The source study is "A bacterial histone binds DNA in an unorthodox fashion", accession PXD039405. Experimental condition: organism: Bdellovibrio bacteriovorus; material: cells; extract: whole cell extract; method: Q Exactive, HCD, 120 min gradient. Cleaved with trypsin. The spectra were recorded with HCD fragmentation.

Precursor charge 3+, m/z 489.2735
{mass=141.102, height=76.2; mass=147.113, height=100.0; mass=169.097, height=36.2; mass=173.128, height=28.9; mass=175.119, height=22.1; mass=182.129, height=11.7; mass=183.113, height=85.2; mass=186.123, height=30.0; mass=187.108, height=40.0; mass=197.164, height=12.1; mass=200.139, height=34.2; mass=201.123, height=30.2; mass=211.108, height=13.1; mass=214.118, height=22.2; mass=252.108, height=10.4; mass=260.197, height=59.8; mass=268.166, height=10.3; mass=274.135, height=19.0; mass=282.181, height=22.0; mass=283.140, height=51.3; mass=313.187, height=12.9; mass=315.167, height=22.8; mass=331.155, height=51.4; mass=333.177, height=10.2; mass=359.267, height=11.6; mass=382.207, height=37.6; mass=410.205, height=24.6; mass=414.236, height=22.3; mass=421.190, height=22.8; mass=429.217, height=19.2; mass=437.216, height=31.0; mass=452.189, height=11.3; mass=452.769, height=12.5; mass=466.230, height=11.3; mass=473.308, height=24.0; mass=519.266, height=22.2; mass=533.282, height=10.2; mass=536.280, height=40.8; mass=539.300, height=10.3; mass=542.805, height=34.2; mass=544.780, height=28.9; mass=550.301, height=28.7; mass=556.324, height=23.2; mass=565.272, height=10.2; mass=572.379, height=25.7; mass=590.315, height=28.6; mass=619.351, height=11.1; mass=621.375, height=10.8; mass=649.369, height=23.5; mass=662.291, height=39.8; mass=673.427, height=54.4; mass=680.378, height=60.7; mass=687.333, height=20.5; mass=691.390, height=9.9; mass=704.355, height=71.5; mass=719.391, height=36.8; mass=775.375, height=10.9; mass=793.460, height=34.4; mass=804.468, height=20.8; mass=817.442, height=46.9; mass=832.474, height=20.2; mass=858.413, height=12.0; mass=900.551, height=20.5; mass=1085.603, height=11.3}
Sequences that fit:
- VPANPGILNAK(+58.01)ADK (70%)
- something else (30%)
Neutral mass: 1464.799 Da
Matched peaks: 147.113: y1 | 704.355: y6 | 283.140: internal PAN | 817.442: y7 | 536.280: b6 | 382.207: b4 | 542.805: y10^2 | 437.216: internal PANPG | 550.301: internal PANPGI | 590.315: y5 | 649.369: b7 | 315.167: y3-H2O | 687.333: y6-NH3 | 621.375: a7 | 268.166: b3 | 333.177: y3